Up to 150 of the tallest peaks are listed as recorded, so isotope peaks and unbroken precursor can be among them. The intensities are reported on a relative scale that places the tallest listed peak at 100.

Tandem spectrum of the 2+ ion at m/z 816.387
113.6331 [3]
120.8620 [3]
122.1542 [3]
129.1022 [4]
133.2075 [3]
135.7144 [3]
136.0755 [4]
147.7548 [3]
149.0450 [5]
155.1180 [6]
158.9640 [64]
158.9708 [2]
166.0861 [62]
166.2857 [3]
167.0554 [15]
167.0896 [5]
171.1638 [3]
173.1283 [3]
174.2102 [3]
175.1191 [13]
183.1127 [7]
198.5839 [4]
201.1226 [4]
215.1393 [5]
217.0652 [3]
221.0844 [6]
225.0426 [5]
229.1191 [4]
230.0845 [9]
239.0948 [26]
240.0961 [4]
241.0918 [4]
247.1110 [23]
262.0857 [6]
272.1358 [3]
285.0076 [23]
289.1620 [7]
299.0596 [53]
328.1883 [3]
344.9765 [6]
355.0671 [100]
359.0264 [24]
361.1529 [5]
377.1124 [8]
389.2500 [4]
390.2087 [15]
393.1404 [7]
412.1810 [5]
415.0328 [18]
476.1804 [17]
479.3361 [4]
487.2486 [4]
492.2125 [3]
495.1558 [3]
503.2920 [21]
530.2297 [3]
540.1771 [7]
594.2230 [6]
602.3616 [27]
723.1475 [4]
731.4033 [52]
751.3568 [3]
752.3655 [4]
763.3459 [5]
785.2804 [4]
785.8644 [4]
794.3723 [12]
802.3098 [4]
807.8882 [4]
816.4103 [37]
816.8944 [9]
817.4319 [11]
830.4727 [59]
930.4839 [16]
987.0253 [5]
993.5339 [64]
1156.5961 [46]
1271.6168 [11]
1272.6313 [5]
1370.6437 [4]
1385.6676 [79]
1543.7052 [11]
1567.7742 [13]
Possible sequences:
1. VM[Oxidation]NDYYVEVLTNR (prob. 0.99)
Chemical formula: C71H110N18O24S
Intensity explained: 44%
Cleavages seen: 11 of 12
Protein match: Uncharacterized protein (NCAV_1224, A0A2K5ARW8)
Residues: 122-134
Species: Candidatus Nitrosocaldus
Neutral mass: 1630.759 Da
Order not shown by the fragments: V1-M2
Fragment ions:
  136.08 immonium Y
  175.12 y1
  183.11 b2-CH4SO
  201.12 int. VE-CO
  215.14 int. LT
  229.12 int. VE
  247.11 b2
  262.09 int. M[Oxidation]N
  272.14 y2-NH3
  289.16 y2
  328.19 int. VEV
  361.15 b3
  377.11 int. M[Oxidation]ND
  390.21 y3
  393.14 int. NDY
  412.18 b4-CH4SO
  476.18 b4
  503.29 y4
  540.18 int. M[Oxidation]NDY
  602.36 y5
  731.40 y6
  785.28 b6-NH3
  802.31 b6
  830.47 y7
  993.53 y8
  1156.60 y9
  1271.62 y10
  1272.63 y10 M+1
  1385.67 y11

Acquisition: Derived from Candidatus Nitrosocaldus cavascurensis. Protease for the digest: trypsin. Mass spectrometer used: Q Exactive HF. The peak lists were processed by MaxQuant, which moves fragments of known charge to their 1+ m/z.